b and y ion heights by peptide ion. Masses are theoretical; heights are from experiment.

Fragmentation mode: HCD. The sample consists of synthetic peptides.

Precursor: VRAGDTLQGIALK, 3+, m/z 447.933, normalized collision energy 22
147.113 ... 600 y1
260.197 ... 300 y2
300.659 ... 900 b6^2
315.203 ... 1200 y6^2
331.234 ... 1000 y3
357.201 ... 1100 b7^2
371.745 ... 400 y7^2
421.230 ... 600 b8^2
444.318 ... 400 y4
449.741 ... 200 b9^2
499.262 ... 1100 b5
501.340 ... 6602 y5
541.801 ... 100 b11^2
600.310 ... 10000 b6
621.862 ... 100 y12^2
629.398 ... 8398 y6
713.394 ... 3301 b7
742.482 ... 300 y7
898.474 ... 200 b9

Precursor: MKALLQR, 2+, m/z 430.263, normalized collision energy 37
175.119 ... 2000 y1
260.143 ... 500 b2
303.178 ... 800 y2
331.180 ... 400 b3
364.742 ... 400 y6^2
416.262 ... 1200 y3
529.346 ... 2600 y4
600.383 ... 10000 y5
728.478 ... 1700 y6

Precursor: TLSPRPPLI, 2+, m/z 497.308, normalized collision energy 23
132.102 ... 1000 y1
215.139 ... 4700 b2
302.171 ... 1500 b3
346.726 ... 300 y6^2
390.242 ... 1500 y7^2
431.761 ... 100 b8^2
439.292 ... 300 y4
555.325 ... 200 b5
692.445 ... 3799 y6
779.477 ... 10000 y7
862.515 ... 400 b8

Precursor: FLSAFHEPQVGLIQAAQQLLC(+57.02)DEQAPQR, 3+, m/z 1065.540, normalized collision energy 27
175.119 ... 700 y1
261.160 ... 200 b2
303.178 ... 200 y2
400.230 ... 10000 y3
471.267 ... 3601 y4
502.217 ... 100 y8^2
599.326 ... 1100 y5
607.304 ... 1000 b11^2
663.846 ... 1200 b12^2
679.330 ... 200 y11^2
703.356 ... 200 b6
720.388 ... 600 b13^2
728.369 ... 1200 y6
743.359 ... 300 y12^2
784.417 ... 600 b14^2
814.396 ... 100 y14^2
819.936 ... 1500 b15^2
832.399 ... 1200 b7
843.396 ... 1600 y7
855.454 ... 500 b16^2
878.426 ... 200 y15^2
919.483 ... 500 b17^2
934.968 ... 100 y16^2
983.513 ... 1500 b18^2
1003.426 ... 4199 y8
1040.055 ... 1400 b19^2
1057.510 ... 500 b9
1096.597 ... 300 b20^2
1116.510 ... 3501 y9
1156.579 ... 1000 b10
1213.600 ... 500 b11
1229.594 ... 1899 y10
1298.647 ... 200 b23^2
1326.684 ... 1100 b12
1357.653 ... 1100 y11
1362.676 ... 200 b24^2
1398.195 ... 500 b25^2
1439.768 ... 1100 b13
1467.730 ... 100 y26^2
1485.711 ... 700 y12
1556.749 ... 500 y13
1567.827 ... 500 b14
1627.786 ... 400 y14
1638.864 ... 400 b15
1709.901 ... 400 b16
1755.844 ... 200 y15
1837.960 ... 200 b17

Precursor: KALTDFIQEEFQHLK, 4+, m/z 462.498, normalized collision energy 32
147.113 ... 3838 y1
200.139 ... 1163 b2
260.197 ... 3721 y2
313.223 ... 1628 b3
336.695 ... 1395 y5^2
397.256 ... 5000 y3
401.216 ... 465 y6^2
414.271 ... 814 b4
465.738 ... 465 y7^2
512.256 ... 1628 y12^3
525.314 ... 1628 y4
529.298 ... 8374 b5
529.767 ... 698 y8^2
586.309 ... 581 y9^2
672.383 ... 3140 y5
676.366 ... 10000 b6
789.451 ... 698 b7
801.425 ... 2673 y6
930.468 ... 2094 y7
1058.526 ... 465 y8

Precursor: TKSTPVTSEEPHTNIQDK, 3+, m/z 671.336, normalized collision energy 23
147.113 ... 300 y1
230.150 ... 2700 b2
262.140 ... 300 y2
317.182 ... 400 b3
390.198 ... 100 y3
418.230 ... 1100 b4
428.220 ... 200 y7^2
476.746 ... 2400 y8^2
503.282 ... 100 y4
530.761 ... 100 b10^2
541.267 ... 200 y9^2
614.351 ... 100 b6
617.325 ... 100 y5
647.817 ... 300 b12^2
649.305 ... 500 y11^2
698.341 ... 100 b13^2
699.828 ... 800 y12^2
718.373 ... 400 y6
749.363 ... 200 y13^2
797.889 ... 6602 y14^2
848.413 ... 1801 y15^2
855.432 ... 200 y7
875.934 ... 300 b16^2
891.929 ... 10000 y16^2
931.473 ... 200 b9
933.447 ... 500 b17^2
952.485 ... 800 y8
1060.516 ... 800 b10
1081.527 ... 200 y9
1297.602 ... 300 y11
1398.650 ... 200 y12

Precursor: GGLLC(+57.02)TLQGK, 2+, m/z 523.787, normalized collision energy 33
115.050 ... 100 b2
147.113 ... 400 y1
204.134 ... 2300 y2
228.134 ... 6401 b3
332.193 ... 1801 y3
341.218 ... 800 b4
353.681 ... 400 y6^2
410.223 ... 1400 y7^2
445.277 ... 1300 y4
466.765 ... 200 y8^2
501.249 ... 200 b5
546.325 ... 3501 y5
706.355 ... 10000 y6
819.439 ... 4399 y7
932.523 ... 200 y8